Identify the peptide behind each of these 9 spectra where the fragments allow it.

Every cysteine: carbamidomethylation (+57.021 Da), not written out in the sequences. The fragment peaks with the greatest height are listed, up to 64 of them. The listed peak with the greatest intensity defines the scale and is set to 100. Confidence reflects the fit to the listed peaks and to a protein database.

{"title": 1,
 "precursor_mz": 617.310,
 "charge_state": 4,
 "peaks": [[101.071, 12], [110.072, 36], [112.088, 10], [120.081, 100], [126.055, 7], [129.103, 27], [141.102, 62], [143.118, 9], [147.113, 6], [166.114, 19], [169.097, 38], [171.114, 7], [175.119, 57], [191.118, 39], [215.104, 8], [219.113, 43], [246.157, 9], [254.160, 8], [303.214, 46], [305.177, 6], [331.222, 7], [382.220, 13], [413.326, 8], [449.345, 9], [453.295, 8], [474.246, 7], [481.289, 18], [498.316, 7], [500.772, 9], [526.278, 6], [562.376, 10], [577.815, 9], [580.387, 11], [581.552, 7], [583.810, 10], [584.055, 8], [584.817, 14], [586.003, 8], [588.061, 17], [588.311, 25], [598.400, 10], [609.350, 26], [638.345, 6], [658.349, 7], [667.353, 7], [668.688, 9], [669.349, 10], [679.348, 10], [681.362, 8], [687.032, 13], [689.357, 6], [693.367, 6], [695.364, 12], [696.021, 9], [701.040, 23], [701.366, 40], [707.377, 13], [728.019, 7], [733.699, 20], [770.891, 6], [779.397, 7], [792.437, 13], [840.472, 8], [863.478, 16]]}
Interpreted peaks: y1 +R = 175.119, y2 +R = 331.222, y2^2 = 166.114, y11^2 = 667.353, b2 +RP = 254.160, b3 +Q = 382.220, b4 +V = 481.289, b5 +Q = 609.350, b5^2 = 305.177, y11-H2O^2 = 658.349, a4 = 453.295, immonium Q = 101.071, immonium R-NH3 = 112.088
Putative peptide: RPQVQPSTS(ph)APTRPSSYVDRR picked at isotope +1
Match confidence: 0.15
Other contenders: RPQVQPS(ph)TSAPTRPSSYVDRR picked at isotope +1, probability 0.15; RPQVQPST(ph)SAPTRPSSYVDRR picked at isotope +1, probability 0.10; RPQVQPSTSAPTRPSS(ph)YVDRR picked at isotope +1, probability 0.10; anything else, probability 0.50
Positional isomers that this scan does not fully resolve.

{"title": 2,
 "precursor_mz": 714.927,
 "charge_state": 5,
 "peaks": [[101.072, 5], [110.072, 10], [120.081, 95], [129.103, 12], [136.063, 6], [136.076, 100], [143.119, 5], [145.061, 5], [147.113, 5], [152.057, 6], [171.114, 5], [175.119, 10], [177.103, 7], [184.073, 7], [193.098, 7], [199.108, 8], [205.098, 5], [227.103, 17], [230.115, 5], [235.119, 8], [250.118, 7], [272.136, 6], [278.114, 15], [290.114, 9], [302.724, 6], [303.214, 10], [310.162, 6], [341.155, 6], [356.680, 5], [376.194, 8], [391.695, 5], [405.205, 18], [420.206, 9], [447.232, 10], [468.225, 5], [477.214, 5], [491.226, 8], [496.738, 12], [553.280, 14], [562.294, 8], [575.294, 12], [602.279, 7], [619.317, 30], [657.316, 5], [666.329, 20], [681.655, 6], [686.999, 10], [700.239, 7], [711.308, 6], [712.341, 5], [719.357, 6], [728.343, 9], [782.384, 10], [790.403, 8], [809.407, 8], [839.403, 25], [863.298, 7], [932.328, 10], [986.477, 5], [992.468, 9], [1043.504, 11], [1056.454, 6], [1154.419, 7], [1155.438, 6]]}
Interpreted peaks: y1 +R = 175.119, y4 +GSG = 376.194, y5 +A = 447.232, y6 +Q = 575.294, y7 +H = 712.341, y7^2 = 356.680, y8 +P = 809.407, y8^2 = 405.205, y14^3 = 477.214, b2 +GS = 145.061, y10-H3PO4^2 = 468.225, y11-H3PO4 = 992.468, y11-H3PO4^2 = 496.738, y12-H3PO4^2 = 553.280, y14-H3PO4^2 = 666.329, b3-H2O = 290.114, internal PHDHGL = 657.316, immonium Q = 101.072, immonium H = 110.072, immonium Y = 136.076
Putative peptide: GSYNYNTQAVNSLPHDHGLAPEIGGS(ph)PHQAGSGR picked at isotope +2
Match confidence: 0.90
Mods: phosphorylation on S26 | From protein: Cell pattern formation-associated protein asm-1 (Asm-1, Q1K6U0) | Location: 471-504 | Order not fixed by the main ion series: G1-S2, Y3-A20, P21-S26, G31-G33

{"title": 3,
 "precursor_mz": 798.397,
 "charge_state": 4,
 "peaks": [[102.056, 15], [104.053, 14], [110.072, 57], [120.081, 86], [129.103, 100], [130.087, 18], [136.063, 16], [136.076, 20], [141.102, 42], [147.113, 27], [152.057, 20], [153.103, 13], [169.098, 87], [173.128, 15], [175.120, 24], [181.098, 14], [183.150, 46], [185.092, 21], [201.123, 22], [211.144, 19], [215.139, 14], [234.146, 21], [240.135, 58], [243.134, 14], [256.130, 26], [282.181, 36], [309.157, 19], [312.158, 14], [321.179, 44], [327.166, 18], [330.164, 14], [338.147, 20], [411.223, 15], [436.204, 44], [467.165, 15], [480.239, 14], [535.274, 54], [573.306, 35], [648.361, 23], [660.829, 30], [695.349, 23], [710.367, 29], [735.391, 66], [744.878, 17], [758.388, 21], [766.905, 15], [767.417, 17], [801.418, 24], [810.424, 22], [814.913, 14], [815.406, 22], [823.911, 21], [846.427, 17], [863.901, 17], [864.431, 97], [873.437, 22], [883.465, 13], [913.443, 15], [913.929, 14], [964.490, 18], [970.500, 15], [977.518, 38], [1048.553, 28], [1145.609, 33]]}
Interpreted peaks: y1 +K = 147.113, y2 +S = 234.146, y3 +S = 321.179, y4 +D = 436.204, y5 +V = 535.274, y6 +I = 648.361, y7 +S = 735.391, y8 +E = 864.431, y9 +I = 977.518, y10 +A = 1048.553, y11 +P = 1145.609, y11^2 = 573.306, y1-H2O = 129.103, y1-NH3 = 130.087, y8-H2O = 846.427, b2-H2O = 240.135, b3-H3PO4 = 327.166, b14-H3PO4^2 = 758.388, b15-H3PO4^2 = 823.911, b15-H2O^2 = 863.901, b16-H3PO4^2 = 873.437, b16-NH3^2 = 913.929, a1 = 102.056, internal PA-CO = 141.102, internal PA = 169.098, internal LS-CO = 173.128, internal SP = 185.092, internal LS = 201.123, internal IE-CO = 215.139, internal IE = 243.134, internal SPA = 256.130, internal PAI = 282.181, internal PAIE = 411.223, immonium M = 104.053, immonium H = 110.072, immonium Y = 136.076
Putative peptide: EKS(ph)PPGYHDGRPVIMVLSPAIESIVDSSK picked at isotope +2
Match confidence: 0.99
Mods: phosphorylation on S3 | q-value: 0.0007 | From protein: Uncharacterized protein (NCU07191, Q7RZ13) | Location: 640-668 | Order not fixed by the main ion series: E1-S18

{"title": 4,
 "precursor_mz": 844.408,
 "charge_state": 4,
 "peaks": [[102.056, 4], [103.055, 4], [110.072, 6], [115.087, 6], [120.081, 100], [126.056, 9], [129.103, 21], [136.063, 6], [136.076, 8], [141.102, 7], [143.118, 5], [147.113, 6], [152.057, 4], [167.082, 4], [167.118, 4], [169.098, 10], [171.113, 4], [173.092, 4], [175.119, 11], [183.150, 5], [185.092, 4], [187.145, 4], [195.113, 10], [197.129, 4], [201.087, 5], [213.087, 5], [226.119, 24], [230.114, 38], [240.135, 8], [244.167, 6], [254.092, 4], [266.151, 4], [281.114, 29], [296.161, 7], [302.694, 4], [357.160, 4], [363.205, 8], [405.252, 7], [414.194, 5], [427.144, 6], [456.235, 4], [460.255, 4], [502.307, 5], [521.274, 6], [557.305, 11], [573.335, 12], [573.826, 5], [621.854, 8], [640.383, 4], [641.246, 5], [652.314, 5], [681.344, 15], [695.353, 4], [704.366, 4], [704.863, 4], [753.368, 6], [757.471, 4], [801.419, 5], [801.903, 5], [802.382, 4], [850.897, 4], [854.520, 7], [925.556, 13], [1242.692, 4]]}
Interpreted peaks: y1 +R = 175.119, y4 +SHG = 456.235, y7 +PGA = 681.344, b2 +AP = 169.098, b3 +P = 266.151, b4 +P = 363.205, b5 +P = 460.255, b6 +L = 573.335, b9 +PAL = 854.520, b10 +A = 925.556, a2 = 141.102, immonium H = 110.072
Putative peptide: APPPPLPALAPPTPQMPPPPVS(ph)PPTS(ph)PGASHGR picked at isotope +1
Match confidence: 0.40
Other contenders: APPPPLPALAPPT(ph)PQMPPPPVSPPTS(ph)PGASHGR picked at isotope +1, probability 0.20; APPPPLPALAPPT(ph)PQMPPPPVS(ph)PPTSPGASHGR picked at isotope +1, probability 0.10; anything else, probability 0.30
Positional isomers that this scan does not fully resolve.

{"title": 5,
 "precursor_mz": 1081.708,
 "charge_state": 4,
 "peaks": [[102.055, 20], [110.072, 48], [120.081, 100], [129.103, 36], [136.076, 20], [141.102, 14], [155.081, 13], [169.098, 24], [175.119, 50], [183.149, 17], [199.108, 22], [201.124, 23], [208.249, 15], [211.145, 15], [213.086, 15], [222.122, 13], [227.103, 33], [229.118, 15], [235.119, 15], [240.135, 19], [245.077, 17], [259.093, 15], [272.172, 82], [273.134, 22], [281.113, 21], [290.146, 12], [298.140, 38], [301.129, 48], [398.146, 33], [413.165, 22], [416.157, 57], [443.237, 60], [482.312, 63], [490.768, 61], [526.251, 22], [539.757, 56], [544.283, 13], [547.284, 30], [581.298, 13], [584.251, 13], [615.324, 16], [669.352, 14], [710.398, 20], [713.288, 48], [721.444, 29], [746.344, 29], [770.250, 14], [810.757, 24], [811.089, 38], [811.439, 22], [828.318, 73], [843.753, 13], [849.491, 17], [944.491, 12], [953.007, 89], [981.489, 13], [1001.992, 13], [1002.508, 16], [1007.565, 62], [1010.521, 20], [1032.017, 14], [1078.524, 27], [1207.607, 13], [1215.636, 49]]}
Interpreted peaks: y1 +R = 175.119, y2 +P = 272.172, y4 +PL = 482.312, y17^2 = 1001.992, b2 +HY = 301.129, b3 +D = 416.157, b5 +PA = 584.251, b6 +E = 713.288, b7 +D = 828.318, y7-H3PO4 = 721.444, y12-H3PO4^2 = 669.352, y17-H3PO4^2 = 953.007, y18-H3PO4^2 = 1010.521, y22-H3PO4^2 = 1215.636, b3-H2O = 398.146, a2 = 273.134, internal PA-CO = 141.102, internal PA = 169.098, internal PL-CO = 183.149, internal PE-CO = 199.108, internal EV-CO = 201.124, internal PL = 211.145, internal DP = 213.086, internal PE = 227.103, internal EV = 229.118, internal ED = 245.077, internal EE = 259.093, internal PAE = 298.140, internal DPAE = 413.165, internal PEAID = 526.251, immonium E = 102.055, immonium H = 110.072, immonium Y = 136.076
Putative peptide: HYDPAEDPS(ph)DDDEEVPEAIDPNKIDMDRVDGLS(ph)PLPR picked at isotope +2
Match confidence: 0.90
Mods: phosphorylation on S9 and phosphorylation on S33 | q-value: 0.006 | From protein: Glc8 protein (NCU08859, V5ILS5) | Location: 145-181 | Order not fixed by the main ion series: H1-Y2, P4-A5, P8-D20, P21-S33, P34-L35

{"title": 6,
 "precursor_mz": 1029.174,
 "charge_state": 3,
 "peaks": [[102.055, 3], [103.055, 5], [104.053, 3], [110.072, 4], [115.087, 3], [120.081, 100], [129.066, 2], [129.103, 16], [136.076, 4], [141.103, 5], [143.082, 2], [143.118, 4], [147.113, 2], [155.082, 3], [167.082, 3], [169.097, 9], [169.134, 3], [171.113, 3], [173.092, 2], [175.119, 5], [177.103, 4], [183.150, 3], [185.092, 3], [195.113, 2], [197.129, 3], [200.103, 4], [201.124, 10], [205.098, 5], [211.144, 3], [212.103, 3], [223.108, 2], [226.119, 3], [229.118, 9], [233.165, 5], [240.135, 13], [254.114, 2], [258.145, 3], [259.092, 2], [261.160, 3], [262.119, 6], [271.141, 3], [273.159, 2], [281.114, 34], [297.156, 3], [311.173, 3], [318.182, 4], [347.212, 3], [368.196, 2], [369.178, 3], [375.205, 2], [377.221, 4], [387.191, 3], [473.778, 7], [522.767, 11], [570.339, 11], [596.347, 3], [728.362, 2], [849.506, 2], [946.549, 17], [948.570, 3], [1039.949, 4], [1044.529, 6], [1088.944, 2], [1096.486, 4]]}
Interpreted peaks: y1 +R = 175.119, y5 = 570.339, y6^2 +S(ph) = 369.178, y9 +PPL = 1044.529, y9^2 = 522.767, b2 +TA = 173.092, y8-H3PO4 = 849.506, y9-H3PO4 = 946.549, y9-H3PO4^2 = 473.778, b2-H2O = 155.082, internal GL-CO = 143.118, internal PS-H2O = 167.082, internal GL = 171.113, internal FG-CO = 177.103, internal PL-CO = 183.150, internal PS = 185.092, internal PP = 195.113, internal SI = 201.124, internal FG = 205.098, internal PL = 211.144, internal LD = 229.118, internal LF-CO = 233.165, internal LF = 261.160, internal LFG = 318.182, internal GTLD = 387.191, immonium M = 104.053, immonium F = 120.081, immonium Y = 136.076
Putative peptide: TASYLFGPLMGTLDPSSTSIPPLS(ph)PGLQR picked at isotope +2
Match confidence: 0.60
Other contenders: anything else, probability 0.40

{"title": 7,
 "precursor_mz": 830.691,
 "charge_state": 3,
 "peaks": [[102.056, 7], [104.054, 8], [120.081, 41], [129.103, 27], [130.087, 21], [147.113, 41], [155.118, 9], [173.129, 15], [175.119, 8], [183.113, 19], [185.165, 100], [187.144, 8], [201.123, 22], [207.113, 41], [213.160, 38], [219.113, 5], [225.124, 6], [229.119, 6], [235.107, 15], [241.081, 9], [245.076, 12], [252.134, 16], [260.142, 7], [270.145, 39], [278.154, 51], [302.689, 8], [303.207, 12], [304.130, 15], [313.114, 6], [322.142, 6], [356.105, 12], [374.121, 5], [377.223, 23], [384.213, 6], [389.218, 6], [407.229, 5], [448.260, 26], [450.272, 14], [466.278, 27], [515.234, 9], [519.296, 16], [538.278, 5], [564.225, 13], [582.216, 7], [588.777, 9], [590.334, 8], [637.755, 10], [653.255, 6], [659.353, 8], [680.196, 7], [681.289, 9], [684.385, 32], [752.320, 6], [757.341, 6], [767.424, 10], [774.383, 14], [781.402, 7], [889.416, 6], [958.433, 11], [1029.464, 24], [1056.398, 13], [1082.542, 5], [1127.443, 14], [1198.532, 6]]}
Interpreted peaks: y1 +K = 147.113, y3 +GV = 303.207, y4 +F = 450.272, y6 +PH = 684.385, b2 +LV = 213.160, y1-H2O = 129.103, y1-NH3 = 130.087, y7-H3PO4 = 767.424, y7-H3PO4^2 = 384.213, a2 = 185.165, internal EED = 374.121, internal PHFGV = 538.278, immonium E = 102.056, immonium F = 120.081
Putative peptide: LVEEDENDTITS(ph)PTT(ph)PHFGVK picked at isotope +1
Match confidence: 0.60
Other contenders: LVEEDENDTIT(ph)SPTT(ph)PHFGVK picked at isotope +1, probability 0.10; anything else, probability 0.30
Positional isomers that this scan does not fully resolve.

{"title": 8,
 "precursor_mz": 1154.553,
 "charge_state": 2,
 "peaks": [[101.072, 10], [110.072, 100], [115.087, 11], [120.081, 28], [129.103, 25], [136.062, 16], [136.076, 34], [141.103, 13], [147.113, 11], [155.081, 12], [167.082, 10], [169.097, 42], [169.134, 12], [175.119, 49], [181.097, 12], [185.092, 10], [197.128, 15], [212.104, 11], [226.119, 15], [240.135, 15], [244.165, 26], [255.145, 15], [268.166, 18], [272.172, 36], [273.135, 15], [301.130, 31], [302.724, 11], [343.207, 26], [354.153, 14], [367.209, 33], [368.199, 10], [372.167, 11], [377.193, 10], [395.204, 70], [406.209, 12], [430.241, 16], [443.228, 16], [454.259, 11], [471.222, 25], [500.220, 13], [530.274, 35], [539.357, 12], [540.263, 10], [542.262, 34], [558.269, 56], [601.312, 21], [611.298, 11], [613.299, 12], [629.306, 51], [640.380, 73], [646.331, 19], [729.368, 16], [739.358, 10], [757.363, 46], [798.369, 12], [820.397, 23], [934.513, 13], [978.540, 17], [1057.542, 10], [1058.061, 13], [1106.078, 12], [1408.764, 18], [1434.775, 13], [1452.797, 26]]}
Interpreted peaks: y1 +R = 175.119, y2 +P = 272.172, y3 +A = 343.207, y4 +S = 430.241, y6 +PL = 640.380, b4 = 395.204, b5 +Y = 558.269, b6 +A = 629.306, b7 +Q = 757.363, y2-NH3 = 255.145, y10-H3PO4 = 978.540, y14-H3PO4 = 1452.797, b3-H2O = 240.135, b4-H2O = 377.193, b6-H2O = 611.298, b7-H2O = 739.358, a4 = 367.209, a5 = 530.274, a6 = 601.312, a7 = 729.368, internal PA-CO = 141.103, internal PA = 169.097, internal QP = 226.119, internal HY-CO = 273.135, internal HY = 301.130, internal HYA = 372.167, immonium Q = 101.072, immonium H = 110.072, immonium Y = 136.076
Putative peptide: TGVHYAQPYLTPATS(ph)PLSAPR picked at isotope +1
Match confidence: 0.60
Other contenders: TGVHYAQPYLT(ph)PATSPLSAPR picked at isotope +1, probability 0.25; anything else, probability 0.15
Positional isomers that this scan does not fully resolve.
From protein: Glycerophosphocholine phosphodiesterase Gde1 (NCU01747, Q1K5R7) | Location: 314-334

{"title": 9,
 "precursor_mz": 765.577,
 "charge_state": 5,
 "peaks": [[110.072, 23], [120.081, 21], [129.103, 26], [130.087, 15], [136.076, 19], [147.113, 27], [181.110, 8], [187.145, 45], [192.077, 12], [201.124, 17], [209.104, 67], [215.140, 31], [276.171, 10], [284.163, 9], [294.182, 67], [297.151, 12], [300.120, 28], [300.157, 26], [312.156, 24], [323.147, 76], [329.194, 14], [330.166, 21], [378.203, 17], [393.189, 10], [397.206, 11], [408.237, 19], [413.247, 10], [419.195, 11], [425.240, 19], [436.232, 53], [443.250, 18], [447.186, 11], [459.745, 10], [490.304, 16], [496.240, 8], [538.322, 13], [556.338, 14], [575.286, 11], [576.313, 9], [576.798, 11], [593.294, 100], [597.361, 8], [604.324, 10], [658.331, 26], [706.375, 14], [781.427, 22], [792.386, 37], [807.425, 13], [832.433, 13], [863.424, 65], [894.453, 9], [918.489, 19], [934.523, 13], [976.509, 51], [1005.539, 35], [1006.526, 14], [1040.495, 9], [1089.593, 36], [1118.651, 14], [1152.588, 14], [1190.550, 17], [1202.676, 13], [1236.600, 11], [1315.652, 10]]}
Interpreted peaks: y1 +K = 147.113, y2 +F = 294.182, y4 +SD = 496.240, y5 +P = 593.294, y5^2 = 297.151, y6 +L = 706.375, y7 +T = 807.425, y8 +S = 894.453, y19^2 = 1040.495, b2 +AH = 209.104, b3 +N = 323.147, b4 +I = 436.232, b6 +PA = 604.324, b8 +LD = 832.433, y1-H2O = 129.103, y1-NH3 = 130.087, y2-H2O = 276.171, y5-H2O = 575.286, b13-NH3^2 = 658.331, b16-NH3^2 = 863.424, a2 = 181.110, a4 = 408.237, internal LT-CO = 187.145, internal IS = 201.124, internal LT = 215.140, internal PSD = 300.120, internal ALD = 300.157, internal DLT-H2O = 312.156, internal DLT = 330.166, internal PALD = 397.206, internal LDLT = 443.250, internal PSDF = 447.186, immonium H = 110.072, immonium F = 120.081, immonium Y = 136.076
Putative peptide: AHNIPALDLTTGQCHITSQNHGYAVDISTLPSDFK picked at isotope +2
Match confidence: 0.80
Other contenders: AHNIPALDLTTGQCHITSQN(deam)HGYAVDISTLPSDFK picked at isotope +1, probability 0.05; anything else, probability 0.15
Deamidation and a 13C precursor both add about 1 Da.
From protein: Carbamoyl phosphate synthase arginine-specific small chain (arg-2, P22572) | Location: 332-366

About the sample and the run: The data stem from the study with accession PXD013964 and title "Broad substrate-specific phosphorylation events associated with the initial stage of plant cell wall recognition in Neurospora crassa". Biological source: Neurospora crassa. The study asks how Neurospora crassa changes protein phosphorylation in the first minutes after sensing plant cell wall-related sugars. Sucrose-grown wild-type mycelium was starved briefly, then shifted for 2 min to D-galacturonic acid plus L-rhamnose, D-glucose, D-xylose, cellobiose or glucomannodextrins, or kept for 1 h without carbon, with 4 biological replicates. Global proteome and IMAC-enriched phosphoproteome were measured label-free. The sample was digested using trypsin. The mass spectrometer used for acquisition was Q Exactive.